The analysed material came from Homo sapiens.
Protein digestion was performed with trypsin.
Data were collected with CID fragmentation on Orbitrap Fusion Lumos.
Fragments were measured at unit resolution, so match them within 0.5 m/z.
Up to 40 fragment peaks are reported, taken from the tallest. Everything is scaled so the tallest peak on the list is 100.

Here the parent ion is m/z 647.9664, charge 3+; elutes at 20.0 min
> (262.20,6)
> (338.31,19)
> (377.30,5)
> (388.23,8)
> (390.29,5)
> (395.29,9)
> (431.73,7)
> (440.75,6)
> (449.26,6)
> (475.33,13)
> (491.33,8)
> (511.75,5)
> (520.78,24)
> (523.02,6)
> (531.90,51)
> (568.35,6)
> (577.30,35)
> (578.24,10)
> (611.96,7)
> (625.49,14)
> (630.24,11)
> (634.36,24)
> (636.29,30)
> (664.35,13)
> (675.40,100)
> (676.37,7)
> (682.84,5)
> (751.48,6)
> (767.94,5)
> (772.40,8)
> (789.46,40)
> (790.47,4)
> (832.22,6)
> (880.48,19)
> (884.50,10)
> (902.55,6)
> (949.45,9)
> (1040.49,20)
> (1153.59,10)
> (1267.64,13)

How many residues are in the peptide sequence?
Number of residues: 15.

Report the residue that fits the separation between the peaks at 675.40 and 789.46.
Difference 114.06, in line with asparagine (N) (residue mass 114.04).

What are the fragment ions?
675.40 y(6), 531.90 y(9)^2+, 789.46 y(7), 577.30 b(8)^2+, 634.36 b(9)^2+, 520.78 b(7)^2+, 1040.49 b(7), 880.48 b(6), 338.31 y(6)^2+, 625.49 b(9)-18^2+, 1267.64 b(9), 664.35 b(4), 884.50 b(14)^2+ or y(8)-18, 1153.59 b(8), 395.29 y(7)^2+, 491.33 y(4), 772.40 y(7)-17, 676.37 y(6) M+1, 440.75 b(6)^2+, 751.48 b(5), 262.20 y(2), 568.35 b(8)-18^2+, 523.02 y(9)-18^2+, 902.55 y(8), 377.30 b(1), 511.75 b(7)-18^2+, 767.94 b(12)-18^2+, 682.84 b(10)^2+, 390.29 y(3), 790.47 y(7) M+1

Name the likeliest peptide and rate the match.
[TMT6plex]-M[Oxidation]TGESEC[Carbamidomethyl]LNPSTQSR
Match confidence: confident

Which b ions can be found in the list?
b1, b4, b5, b6, b7, b8, b9 and b10.

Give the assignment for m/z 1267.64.
The ion b(9) gives the peak at m/z 1267.64; it corresponds to the first 9 residues (MTGESECLN), charge 1+.